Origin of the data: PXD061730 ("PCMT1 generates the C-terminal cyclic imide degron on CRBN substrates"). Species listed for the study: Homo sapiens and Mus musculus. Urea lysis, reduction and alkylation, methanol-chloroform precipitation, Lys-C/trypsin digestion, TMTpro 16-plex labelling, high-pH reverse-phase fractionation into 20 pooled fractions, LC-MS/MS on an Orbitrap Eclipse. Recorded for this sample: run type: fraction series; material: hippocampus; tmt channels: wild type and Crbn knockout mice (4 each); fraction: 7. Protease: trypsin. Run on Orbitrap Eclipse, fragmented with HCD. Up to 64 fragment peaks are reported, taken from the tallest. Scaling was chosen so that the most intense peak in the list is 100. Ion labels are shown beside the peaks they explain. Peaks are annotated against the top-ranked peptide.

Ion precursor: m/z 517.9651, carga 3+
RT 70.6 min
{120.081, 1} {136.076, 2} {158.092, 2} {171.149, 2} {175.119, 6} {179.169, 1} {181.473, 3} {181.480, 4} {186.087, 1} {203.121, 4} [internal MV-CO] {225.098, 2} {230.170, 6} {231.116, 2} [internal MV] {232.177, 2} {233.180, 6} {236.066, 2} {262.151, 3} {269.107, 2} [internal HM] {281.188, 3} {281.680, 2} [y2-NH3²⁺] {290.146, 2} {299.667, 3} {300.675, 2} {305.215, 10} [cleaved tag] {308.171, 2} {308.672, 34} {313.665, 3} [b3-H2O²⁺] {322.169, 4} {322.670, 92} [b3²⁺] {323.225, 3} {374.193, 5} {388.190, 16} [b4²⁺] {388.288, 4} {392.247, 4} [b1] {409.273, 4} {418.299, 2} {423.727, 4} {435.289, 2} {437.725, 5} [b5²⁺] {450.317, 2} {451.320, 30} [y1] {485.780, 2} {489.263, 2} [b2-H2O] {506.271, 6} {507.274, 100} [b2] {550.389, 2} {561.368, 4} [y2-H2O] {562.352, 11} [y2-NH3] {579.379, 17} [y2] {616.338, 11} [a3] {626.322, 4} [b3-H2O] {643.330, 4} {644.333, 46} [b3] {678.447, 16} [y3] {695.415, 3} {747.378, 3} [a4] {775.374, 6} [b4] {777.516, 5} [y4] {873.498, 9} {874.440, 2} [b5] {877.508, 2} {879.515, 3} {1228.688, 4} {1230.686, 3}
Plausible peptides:
1) (+304.21)-SDHMVVQK(+304.21), secure
Elemental formula: C55[13C]14H116N14[15N]4O19S; Calculated monoisotopic mass: 1550.8736 Da; Mass error: -0.1 ppm; Explained intensity: 72%; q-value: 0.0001; Order not shown by the fragments: none